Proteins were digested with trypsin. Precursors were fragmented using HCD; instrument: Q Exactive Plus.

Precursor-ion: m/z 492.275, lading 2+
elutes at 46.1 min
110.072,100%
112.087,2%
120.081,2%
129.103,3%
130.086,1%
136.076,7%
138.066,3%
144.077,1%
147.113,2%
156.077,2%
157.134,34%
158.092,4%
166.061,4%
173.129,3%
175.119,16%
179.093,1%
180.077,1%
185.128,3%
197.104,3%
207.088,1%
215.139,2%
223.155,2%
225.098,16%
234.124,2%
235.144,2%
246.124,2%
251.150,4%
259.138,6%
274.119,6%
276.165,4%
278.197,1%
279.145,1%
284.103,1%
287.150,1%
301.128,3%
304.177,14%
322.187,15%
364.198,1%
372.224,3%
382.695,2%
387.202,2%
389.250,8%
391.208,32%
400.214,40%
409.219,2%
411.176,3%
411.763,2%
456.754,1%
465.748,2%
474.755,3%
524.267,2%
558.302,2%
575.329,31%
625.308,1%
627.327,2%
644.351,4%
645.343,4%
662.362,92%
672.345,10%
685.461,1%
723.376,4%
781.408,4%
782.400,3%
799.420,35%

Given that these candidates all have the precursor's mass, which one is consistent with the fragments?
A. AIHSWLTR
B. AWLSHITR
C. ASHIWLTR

Selected: A, AIHSWLTR. Matched b and y ion counts: 11 for A, 4 for B and 6 for C.

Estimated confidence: 0.99
What each peak is: 110.07 immonium H, 112.09 immonium R-NH3, 157.13 a(2), 158.09 y(1)-NH3, 175.12 y(1), 185.13 b(2), 197.10 int. HS-CO, 207.09 int. HS-H2O, 215.14 int. LT, 223.16 int. IH-CO, 225.10 int. HS, 246.12 int. SW-CO, 251.15 int. IH, 259.14 y(2)-NH3, 274.12 int. SW, 276.17 y(2), 304.18 b(3)-H2O, 322.19 b(3), 372.22 y(3)-NH3, 387.20 int. SWL, 389.25 y(3), 391.21 b(4)-H2O, 400.21 y(6)²⁺, 409.22 b(4), 411.18 int. HSW, 456.75 y(7)²⁺, 558.30 y(4)-NH3, 575.33 y(4), 644.35 y(5)-H2O, 662.36 y(5), 781.41 y(6)-H2O, 782.40 y(6)-NH3, 799.42 y(6)